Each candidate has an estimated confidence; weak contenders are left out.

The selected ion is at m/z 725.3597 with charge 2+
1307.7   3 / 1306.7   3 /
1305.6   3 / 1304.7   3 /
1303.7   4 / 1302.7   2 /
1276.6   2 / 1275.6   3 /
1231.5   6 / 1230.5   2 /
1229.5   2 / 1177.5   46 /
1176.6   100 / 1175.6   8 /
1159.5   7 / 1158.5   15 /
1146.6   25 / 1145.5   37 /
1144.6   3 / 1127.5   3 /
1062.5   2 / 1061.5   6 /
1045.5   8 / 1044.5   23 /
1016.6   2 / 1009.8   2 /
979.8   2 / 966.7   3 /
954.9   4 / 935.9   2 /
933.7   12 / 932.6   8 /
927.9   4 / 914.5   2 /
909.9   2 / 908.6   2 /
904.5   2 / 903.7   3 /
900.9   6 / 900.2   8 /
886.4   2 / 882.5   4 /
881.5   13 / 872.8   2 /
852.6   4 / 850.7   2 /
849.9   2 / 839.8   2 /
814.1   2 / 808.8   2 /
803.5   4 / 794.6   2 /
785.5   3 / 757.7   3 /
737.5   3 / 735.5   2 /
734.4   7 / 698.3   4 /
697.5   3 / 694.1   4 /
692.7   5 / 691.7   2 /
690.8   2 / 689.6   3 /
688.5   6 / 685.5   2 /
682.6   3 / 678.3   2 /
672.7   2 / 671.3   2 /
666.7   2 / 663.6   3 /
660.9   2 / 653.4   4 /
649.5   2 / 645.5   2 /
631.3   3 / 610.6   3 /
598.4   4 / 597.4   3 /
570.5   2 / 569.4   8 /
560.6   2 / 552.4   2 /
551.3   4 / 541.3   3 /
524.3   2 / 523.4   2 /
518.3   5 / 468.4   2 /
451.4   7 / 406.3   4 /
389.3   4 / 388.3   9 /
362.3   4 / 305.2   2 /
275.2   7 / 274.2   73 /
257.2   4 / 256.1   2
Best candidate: (itraq8)-TYFSEEDVR
Confidence: confident
Modifications: an iTRAQ 8-plex tag on the N-terminus
Chemical formula: C57[13C]7H96N15[15N]O22
Error: -2.9 ppm
Protein: NLR family member X1 (Nlrx1, Q5FVQ8)
Position in protein: 440-448
Precursor neutral mass: 1448.705 Da
Order taken from the database: none
Identified fragments:
257.2	y(2)-NH3+
274.2	y(2)+
389.3	y(3)+
406.3	b(1)+
518.3	y(4)+
541.3	a(2)+
551.3	b(2)-H2O+
552.4	b(2)-H2O+ isotope
569.4	b(2)+
570.5	b(2)+ isotope
688.5	a(3)+
698.3	b(3)-H2O+
734.4	y(6)+
735.5	y(6)+ isotope
785.5	b(4)-H2O+
803.5	b(4)+
881.5	y(7)+
882.5	y(7)+ isotope
914.5	b(5)-H2O+
932.6	b(5)+
1044.5	y(8)+
1045.5	y(8)+ isotope
1158.5	b(7)-H2O+
1159.5	b(7)-H2O+ isotope
1176.6	b(7)+
1177.5	b(7)+ isotope
1275.6	b(8)+
1276.6	b(8)+ isotope

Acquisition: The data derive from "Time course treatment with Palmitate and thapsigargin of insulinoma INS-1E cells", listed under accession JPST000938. Sampled organism(s): Rattus rattus. Protease used: trypsin. Measured on LTQ Orbitrap Velos (CID). Fragments were measured at unit resolution, so match them within 0.5 m/z.